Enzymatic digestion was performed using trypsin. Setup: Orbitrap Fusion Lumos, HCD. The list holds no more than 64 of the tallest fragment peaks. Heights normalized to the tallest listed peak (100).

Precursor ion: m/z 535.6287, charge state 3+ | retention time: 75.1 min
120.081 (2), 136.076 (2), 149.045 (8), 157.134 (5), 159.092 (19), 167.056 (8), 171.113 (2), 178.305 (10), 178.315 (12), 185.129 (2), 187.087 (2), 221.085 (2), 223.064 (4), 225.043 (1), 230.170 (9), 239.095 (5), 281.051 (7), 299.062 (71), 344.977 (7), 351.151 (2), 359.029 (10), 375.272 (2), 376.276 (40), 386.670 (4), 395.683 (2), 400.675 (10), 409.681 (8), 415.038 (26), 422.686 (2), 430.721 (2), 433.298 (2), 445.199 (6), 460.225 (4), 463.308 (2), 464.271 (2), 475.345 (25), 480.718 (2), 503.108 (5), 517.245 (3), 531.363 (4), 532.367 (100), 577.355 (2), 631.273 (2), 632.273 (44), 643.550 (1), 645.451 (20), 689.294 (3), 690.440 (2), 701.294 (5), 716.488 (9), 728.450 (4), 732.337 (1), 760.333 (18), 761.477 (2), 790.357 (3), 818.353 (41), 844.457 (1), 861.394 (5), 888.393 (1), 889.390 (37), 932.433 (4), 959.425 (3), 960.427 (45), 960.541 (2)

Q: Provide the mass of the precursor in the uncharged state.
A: M = (m/z − 1.00728) × 3 = 1603.864 Da.

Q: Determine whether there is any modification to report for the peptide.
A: Yes, it is modified: a TMT 6/10/11-plex tag on the N-terminus and a TMT 6/10/11-plex tag on K11.

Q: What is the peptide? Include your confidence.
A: {"(tmt)-DDGDWAAIGVK(tmt)": "99%"}

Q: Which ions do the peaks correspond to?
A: 376.276 is y1+, 475.345 is y2+, 532.367 is y3+, 645.451 is y4+, 716.488 is y5+, 460.225 is b2+, 517.245 is b3+, 632.273 is b4+, 818.353 is b5+, 889.390 is b6+, 960.427 is b7+, 790.357 is a5+, 861.394 is a6+, 932.433 is a7+, 157.134 is int. AI-CO, 171.113 is int. IG, 185.129 is int. AI, 159.092 is imm(W), 230.170 is cleaved tag

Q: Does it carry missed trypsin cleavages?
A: Count: 0.

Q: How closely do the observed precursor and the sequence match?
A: The m/z should be 535.6277 in theory, so the error is +1.9 ppm.